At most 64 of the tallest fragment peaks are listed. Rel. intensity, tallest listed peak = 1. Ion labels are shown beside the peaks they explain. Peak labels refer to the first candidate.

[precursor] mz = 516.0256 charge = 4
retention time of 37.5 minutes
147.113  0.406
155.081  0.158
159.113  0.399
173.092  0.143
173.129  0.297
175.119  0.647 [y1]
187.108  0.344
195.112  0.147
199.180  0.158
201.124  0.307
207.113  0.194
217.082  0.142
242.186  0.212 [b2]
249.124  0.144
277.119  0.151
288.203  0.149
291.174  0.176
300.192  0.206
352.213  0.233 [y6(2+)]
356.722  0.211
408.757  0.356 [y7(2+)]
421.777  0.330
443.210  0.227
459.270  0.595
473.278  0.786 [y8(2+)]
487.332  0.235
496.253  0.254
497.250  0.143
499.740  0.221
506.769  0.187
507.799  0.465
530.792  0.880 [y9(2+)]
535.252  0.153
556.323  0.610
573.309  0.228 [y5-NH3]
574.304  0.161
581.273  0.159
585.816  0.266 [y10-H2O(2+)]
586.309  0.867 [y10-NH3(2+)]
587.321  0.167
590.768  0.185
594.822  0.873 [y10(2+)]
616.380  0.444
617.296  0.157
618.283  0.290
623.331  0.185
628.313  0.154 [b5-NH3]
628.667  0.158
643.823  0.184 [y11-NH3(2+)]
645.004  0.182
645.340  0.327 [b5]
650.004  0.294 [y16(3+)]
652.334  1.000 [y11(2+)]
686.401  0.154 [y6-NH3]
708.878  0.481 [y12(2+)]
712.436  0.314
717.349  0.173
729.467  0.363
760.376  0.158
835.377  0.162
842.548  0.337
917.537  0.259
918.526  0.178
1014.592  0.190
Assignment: LKQQM[Oxidation]LDQDELLASTRR
Estimated confidence: near certain
Molecular formula: C85H149N27O30S
Theoretical neutral mass: 2060.0684 Da
Explained intensity: 41%
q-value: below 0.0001
Precursor neutral mass: 2060.073 Da
Order not fixed by the main ion series: Q3-M5, L12-R16

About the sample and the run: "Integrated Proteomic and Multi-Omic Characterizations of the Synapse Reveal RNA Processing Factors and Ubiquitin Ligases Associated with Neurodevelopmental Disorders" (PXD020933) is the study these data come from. Species listed for the study: Homo sapiens and Mus musculus. Conditions of this sample: strain: hiPSC-derived induced neurons; material: induced neurons; time: 3 weeks; extract: postsynaptic density fraction. Digest: trypsin. MS instrument: Q Exactive | fragmentation: HCD.